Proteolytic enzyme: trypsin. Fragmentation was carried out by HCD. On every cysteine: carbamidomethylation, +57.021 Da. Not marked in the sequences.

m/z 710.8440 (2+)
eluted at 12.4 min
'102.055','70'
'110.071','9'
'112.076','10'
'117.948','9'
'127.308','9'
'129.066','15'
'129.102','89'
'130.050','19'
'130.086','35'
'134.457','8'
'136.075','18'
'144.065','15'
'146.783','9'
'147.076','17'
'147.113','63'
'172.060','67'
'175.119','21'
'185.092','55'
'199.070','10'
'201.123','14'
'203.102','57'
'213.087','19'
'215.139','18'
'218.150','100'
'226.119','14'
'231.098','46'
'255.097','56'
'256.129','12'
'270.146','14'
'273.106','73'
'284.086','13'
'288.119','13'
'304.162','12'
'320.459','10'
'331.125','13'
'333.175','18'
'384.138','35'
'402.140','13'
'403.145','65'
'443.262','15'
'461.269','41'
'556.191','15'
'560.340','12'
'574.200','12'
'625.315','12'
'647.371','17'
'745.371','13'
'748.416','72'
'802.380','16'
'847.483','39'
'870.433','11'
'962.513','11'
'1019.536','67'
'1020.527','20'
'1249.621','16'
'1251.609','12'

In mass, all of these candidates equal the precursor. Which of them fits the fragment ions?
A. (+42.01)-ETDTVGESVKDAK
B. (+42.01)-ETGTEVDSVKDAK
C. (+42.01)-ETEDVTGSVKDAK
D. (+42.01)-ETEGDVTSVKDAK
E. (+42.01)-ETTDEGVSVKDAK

D.

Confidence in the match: 0.99
Fragment assignments: imm(E) = 102.055; y(1)-H2O = 129.102; y(1)-NH3 = 130.086; a(1) = 144.065; y(1) = 147.113; b(1) = 172.060; y(2)-NH3 = 201.123; int TE-CO = 203.102; int TE-H2O = 213.087; y(2) = 218.150; int TE = 231.098; b(2)-H2O = 255.097; b(2) = 273.106; int TEG = 288.119; y(3) = 333.175; b(3)-H2O = 384.138; int TEGD = 403.145; y(4)-H2O = 443.262; y(4) = 461.269; b(5)-H2O = 556.191; y(5) = 560.340; b(5) = 574.200; y(12)++ = 625.315; y(6) = 647.371; y(7) = 748.416; y(8) = 847.483; y(9) = 962.513; y(10) = 1019.536; y(12) = 1249.621